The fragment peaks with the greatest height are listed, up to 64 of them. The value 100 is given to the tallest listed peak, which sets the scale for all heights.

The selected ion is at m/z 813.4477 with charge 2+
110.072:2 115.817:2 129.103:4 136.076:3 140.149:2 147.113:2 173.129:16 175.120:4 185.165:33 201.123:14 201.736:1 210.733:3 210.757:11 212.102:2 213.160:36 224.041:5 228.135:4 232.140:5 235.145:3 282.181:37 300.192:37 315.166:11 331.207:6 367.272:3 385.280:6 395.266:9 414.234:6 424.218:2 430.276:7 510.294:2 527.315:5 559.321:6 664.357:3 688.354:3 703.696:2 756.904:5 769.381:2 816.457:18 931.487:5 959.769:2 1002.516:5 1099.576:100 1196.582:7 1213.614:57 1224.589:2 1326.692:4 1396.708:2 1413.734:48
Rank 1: IVSINPADKEEVVGR
Match confidence: firm
Mods: none
Chemical formula: C70H120N20O24
Calculated monoisotopic mass: 1624.8784 Da
Matched intensity: 89%
Species: Bacillus subtilis
Residues whose order the peaks leave open: none
Explained peaks:
173.13  SI-28 internal
175.12  y1
185.17  a2
201.12  SI internal
212.10  NP internal
213.16  b2
228.14  IN internal
232.14  y2
282.18  b3-18
300.19  b3
315.17  SIN internal
331.21  y3
395.27  b4-18
414.23  VSIN internal
430.28  y4
510.29  b5-17
527.32  b5
559.32  y5
688.35  y6
756.90  y14^2+
816.46  y7
931.49  y8
1002.52  y9
1099.58  y10
1196.58  y11-17
1213.61  y11
1326.69  y12
1396.71  y13-17
1413.73  y13

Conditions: Sample origin: Bacillus subtilis subsp. subtilis str. 168. Sample conditions: strain: 168. Enzyme used for proteolysis: trypsin. The experiment used Q Exactive as its mass spectrometer.